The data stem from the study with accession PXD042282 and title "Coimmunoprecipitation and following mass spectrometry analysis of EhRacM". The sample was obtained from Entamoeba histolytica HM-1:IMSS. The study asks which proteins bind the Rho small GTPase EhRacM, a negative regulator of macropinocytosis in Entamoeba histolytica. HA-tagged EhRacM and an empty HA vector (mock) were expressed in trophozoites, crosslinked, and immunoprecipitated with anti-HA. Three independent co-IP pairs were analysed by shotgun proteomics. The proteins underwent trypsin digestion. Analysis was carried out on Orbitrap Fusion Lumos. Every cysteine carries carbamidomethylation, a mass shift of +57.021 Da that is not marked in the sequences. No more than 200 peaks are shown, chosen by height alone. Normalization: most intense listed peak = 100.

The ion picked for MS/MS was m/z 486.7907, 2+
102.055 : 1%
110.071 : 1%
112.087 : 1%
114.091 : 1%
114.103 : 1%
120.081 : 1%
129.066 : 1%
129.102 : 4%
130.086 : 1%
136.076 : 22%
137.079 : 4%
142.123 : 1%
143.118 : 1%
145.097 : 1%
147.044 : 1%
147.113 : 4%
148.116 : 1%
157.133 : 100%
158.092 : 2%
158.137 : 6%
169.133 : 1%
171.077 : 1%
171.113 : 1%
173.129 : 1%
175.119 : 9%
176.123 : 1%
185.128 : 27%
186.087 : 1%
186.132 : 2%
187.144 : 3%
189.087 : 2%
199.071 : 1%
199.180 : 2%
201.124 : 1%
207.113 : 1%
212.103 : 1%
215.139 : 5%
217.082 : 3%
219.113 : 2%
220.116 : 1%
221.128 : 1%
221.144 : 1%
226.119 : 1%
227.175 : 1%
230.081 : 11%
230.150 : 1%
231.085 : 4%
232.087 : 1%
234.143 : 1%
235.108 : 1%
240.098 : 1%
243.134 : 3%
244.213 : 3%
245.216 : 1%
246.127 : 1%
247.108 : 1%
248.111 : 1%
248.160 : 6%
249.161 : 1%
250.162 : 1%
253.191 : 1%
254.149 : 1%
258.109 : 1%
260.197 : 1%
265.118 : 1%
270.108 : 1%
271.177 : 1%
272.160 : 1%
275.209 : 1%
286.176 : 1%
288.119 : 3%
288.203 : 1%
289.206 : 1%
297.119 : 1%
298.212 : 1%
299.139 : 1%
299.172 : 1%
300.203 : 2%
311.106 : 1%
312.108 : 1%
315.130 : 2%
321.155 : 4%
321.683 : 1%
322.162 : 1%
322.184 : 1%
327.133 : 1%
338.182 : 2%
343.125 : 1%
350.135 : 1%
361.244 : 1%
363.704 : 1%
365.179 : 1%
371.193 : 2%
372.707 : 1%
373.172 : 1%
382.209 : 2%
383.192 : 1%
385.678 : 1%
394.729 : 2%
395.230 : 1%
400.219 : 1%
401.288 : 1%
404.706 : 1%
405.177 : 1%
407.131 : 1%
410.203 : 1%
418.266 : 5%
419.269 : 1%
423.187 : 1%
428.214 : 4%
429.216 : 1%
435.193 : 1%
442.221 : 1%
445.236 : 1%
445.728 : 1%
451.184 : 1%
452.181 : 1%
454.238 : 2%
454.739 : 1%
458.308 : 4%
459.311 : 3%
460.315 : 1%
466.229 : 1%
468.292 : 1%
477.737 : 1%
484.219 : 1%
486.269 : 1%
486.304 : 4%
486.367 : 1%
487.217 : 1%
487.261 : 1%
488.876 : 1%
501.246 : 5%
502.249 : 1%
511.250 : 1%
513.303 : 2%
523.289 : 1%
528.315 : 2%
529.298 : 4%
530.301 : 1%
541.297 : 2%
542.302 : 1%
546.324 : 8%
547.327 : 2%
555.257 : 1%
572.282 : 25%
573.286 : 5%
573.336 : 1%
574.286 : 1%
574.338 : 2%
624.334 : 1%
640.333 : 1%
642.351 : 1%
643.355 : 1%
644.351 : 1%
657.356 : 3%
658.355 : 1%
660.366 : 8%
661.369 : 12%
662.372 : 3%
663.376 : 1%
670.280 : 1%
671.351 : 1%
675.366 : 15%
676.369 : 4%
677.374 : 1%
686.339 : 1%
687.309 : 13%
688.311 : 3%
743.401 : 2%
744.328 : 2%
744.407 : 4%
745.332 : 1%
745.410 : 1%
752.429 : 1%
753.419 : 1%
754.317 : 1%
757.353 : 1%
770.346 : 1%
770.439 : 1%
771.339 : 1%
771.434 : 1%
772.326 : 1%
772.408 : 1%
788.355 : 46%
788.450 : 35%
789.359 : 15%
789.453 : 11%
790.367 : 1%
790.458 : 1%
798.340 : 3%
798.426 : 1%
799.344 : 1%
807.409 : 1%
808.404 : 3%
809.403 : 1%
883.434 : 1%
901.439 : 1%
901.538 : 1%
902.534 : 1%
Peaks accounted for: 147.113 y1 +K, 248.160 y2 +T, 361.244 y3 +I, 418.266 y4 +G, 546.324 y5 +Q, 675.366 y6 +E, 788.450 y7 +L, 394.729 y7++, 901.538 y8 +I, 185.128 b2 +AI, 298.212 b3 +L, 129.102 y1-H2O, 130.086 y1-NH3, 230.150 y2-H2O, 201.124 y4-NH3++, 528.315 y5-H2O, 529.298 y5-NH3, 657.356 y6-H2O, 770.439 y7-H2O, 157.133 a2, 143.118 GI-CO internal, 158.092 QG-CO internal, 171.113 GI internal, 186.087 QG internal, 187.144 IT-CO internal, 199.180 IL-CO internal, 215.139 IT internal, 227.175 IL internal, 240.098 EQ-H2O internal, 243.134 LE internal, 254.149 GIT-H2O internal, 258.109 EQ internal, 272.160 GIT internal, 297.119 EQG-H2O internal, 299.172 QGI internal, 315.130 EQG internal, 371.193 LEQ internal, 400.219 QGIT internal, 428.214 LEQG internal, 102.055 E immonium, 148.116 y1 isotope, 158.137 a2 isotope, 186.132 b2 isotope, 395.230 y7++ isotope, 419.269 y4 isotope, 429.216 LEQG internal isotope, 530.301 y5-NH3 isotope, 547.327 y5 isotope, 658.355 y6-H2O isotope, 676.369 y6 isotope, 677.374 y6 2nd isotope, 789.453 y7 isotope, 790.458 y7 2nd isotope, 902.534 y8 isotope
Possible sequences:
- AILEQGITK (confidence 99%)
Modified residues: none
Formula: C43H77N11O14
Error: +1.7 ppm
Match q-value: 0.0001
Protein: Uncharacterized protein (EHI_068510, C4LU42)
Residues: 376-384
Neutral mass: 971.567 Da
Order not fixed by the main ion series: none
Probable co-eluting peptide: YM(+15.99)SDGLLR (2+), giving 175.119 y1, 288.203 y2, 311.106 b2, 401.288 y3, 458.308 y4, 573.336 y5, 660.366 y6